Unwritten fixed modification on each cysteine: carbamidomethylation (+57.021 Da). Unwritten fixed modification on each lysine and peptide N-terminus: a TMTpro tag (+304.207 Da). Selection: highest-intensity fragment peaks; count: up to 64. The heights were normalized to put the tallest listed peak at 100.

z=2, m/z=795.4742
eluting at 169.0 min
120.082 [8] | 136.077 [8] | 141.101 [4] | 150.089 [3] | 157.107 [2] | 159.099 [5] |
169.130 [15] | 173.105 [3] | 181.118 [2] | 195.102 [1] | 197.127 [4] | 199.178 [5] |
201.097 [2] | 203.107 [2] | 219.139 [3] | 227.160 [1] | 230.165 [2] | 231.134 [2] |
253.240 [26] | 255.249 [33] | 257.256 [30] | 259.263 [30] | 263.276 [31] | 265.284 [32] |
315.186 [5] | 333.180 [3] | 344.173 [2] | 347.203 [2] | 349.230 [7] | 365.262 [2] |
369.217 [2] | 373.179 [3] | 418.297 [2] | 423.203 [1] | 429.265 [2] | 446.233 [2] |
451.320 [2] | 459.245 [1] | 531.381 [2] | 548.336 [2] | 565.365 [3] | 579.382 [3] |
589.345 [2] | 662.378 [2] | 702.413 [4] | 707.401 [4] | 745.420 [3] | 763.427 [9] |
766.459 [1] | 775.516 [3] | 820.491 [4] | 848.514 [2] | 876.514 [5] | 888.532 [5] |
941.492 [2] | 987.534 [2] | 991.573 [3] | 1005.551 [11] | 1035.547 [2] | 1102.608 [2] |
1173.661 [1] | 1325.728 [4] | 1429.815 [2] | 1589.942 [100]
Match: IIIEDLLEATR [strong]
Modifications: only the fixed ones
Elemental formula: C65[13C]7H125N15[15N]2O22
Monoisotopic mass: 1588.9361 Da
Precursor mass error: -1.4 ppm
Bond coverage: 4 of 10
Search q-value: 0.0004
Order taken from the database: I3-D5, L6-E8, A9-R11
Marked peaks:
120.082 [8] (none) | 136.077 [8] (none) | 141.101 [4] (none) | 150.089 [3] (none) | 157.107 [2] (y1-H2O) | 159.099 [5] (none) |
169.130 [15] (none) | 173.105 [3] (none) | 181.118 [2] (none) | 195.102 [1] (none) | 197.127 [4] (none) | 199.178 [5] (none) |
201.097 [2] (none) | 203.107 [2] (none) | 219.139 [3] (none) | 227.160 [1] (none) | 230.165 [2] (none) | 231.134 [2] (none) |
253.240 [26] (none) | 255.249 [33] (none) | 257.256 [30] (none) | 259.263 [30] (none) | 263.276 [31] (none) | 265.284 [32] (none) |
315.186 [5] (none) | 333.180 [3] (none) | 344.173 [2] (none) | 347.203 [2] (y3) | 349.230 [7] (none) | 365.262 [2] (none) |
369.217 [2] (none) | 373.179 [3] (none) | 418.297 [2] (b1) | 423.203 [1] (none) | 429.265 [2] (none) | 446.233 [2] (none) |
451.320 [2] (none) | 459.245 [1] (none) | 531.381 [2] (b2) | 548.336 [2] (none) | 565.365 [3] (none) | 579.382 [3] (none) |
589.345 [2] (none) | 662.378 [2] (none) | 702.413 [4] (y6) | 707.401 [4] (none) | 745.420 [3] (none) | 763.427 [9] (none) |
766.459 [1] (none) | 775.516 [3] (none) | 820.491 [4] (none) | 848.514 [2] (none) | 876.514 [5] (none) | 888.532 [5] (b5) |
941.492 [2] (none) | 987.534 [2] (none) | 991.573 [3] (none) | 1005.551 [11] (none) | 1035.547 [2] (none) | 1102.608 [2] (none) |
1173.661 [1] (none) | 1325.728 [4] (none) | 1429.815 [2] (none) | 1589.942 [100] (prec)

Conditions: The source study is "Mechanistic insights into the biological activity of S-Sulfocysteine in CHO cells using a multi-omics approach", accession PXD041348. Taxonomy: Cricetulus griseus. Sample details: run type: fraction series; strain: CHO-K1 GS; material: cells; extract: tryptic peptides, high pH reversed-phase fraction; fraction: fraction 3. Protease used: trypsin. Instrument = timsTOF Pro.